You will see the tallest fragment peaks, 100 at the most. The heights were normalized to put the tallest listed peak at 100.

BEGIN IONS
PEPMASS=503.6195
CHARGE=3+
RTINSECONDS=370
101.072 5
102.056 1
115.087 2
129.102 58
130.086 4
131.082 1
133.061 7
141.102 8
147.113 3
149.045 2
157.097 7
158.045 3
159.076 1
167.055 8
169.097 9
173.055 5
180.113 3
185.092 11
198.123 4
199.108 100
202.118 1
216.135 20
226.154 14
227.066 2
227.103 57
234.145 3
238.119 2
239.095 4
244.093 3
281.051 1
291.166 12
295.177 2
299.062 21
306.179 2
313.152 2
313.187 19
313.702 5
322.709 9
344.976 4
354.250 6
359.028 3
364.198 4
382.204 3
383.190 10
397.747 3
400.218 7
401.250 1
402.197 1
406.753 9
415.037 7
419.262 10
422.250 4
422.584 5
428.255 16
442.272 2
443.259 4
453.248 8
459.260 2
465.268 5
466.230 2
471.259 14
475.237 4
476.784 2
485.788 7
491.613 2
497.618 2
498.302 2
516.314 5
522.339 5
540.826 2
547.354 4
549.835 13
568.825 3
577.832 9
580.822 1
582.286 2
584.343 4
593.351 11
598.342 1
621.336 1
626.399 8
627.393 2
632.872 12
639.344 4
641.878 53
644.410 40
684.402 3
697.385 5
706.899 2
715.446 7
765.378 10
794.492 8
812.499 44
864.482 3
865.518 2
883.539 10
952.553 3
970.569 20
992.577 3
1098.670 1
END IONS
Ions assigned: 147.113 -> y1 +K, 234.145 -> y2 +S, 291.166 -> y3 +G, 419.262 -> y4 +K, 547.354 -> y5 +K, 644.410 -> y6 +P, 322.709 -> y6(2+), 715.446 -> y7 +A, 812.499 -> y8 +P, 406.753 -> y8(2+), 883.539 -> y9 +A, 442.272 -> y9(2+), 970.569 -> y10 +S, 485.788 -> y10(2+), 1098.670 -> y11 +K, 549.835 -> y11(2+), 593.351 -> y12(2+) +S, 641.878 -> y13(2+) +P, 428.255 -> y13(3+), 227.103 -> b2 +PE, 129.102 -> y1-18, 130.086 -> y1-17, 216.135 -> y2-18, 401.250 -> y4-18, 626.399 -> y6-18, 313.702 -> y6-18(2+), 794.492 -> y8-18, 397.747 -> y8-18(2+), 865.518 -> y9-18, 952.553 -> y10-18, 476.784 -> y10-18(2+), 540.826 -> y11-18(2+), 584.343 -> y12-18(2+), 632.872 -> y13-18(2+), 199.108 -> a2, 497.618 -> p-18(3+), 131.082 -> int SA-28, 141.102 -> int AP-28, 157.097 -> int PS-28, 159.076 -> int SA, 169.097 -> int AP, 185.092 -> int PS, 226.154 -> int PK, 295.177 -> int PSK-18, 313.187 -> int PSK, 354.250 -> int PKK, 400.218 -> int PSKS, 471.259 -> int PSKSA, 498.302 -> int PKKGS, 522.339 -> int PAPKK, 102.056 -> imm(E)
Sequence: PEPSKSAPAPKKGSK
Assignment confidence: confident, 99%
Mass error: +0.5 ppm
Intensity explained: 77%
Bonds covered: 13 of 14

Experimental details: This one is from Homo sapiens. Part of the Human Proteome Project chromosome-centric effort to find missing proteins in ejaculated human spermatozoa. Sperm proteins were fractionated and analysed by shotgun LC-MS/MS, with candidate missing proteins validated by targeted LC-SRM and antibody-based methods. Experimental condition: material: ejaculated spermatozoa. The protease here was trypsin. Fragmentation was done with HCD.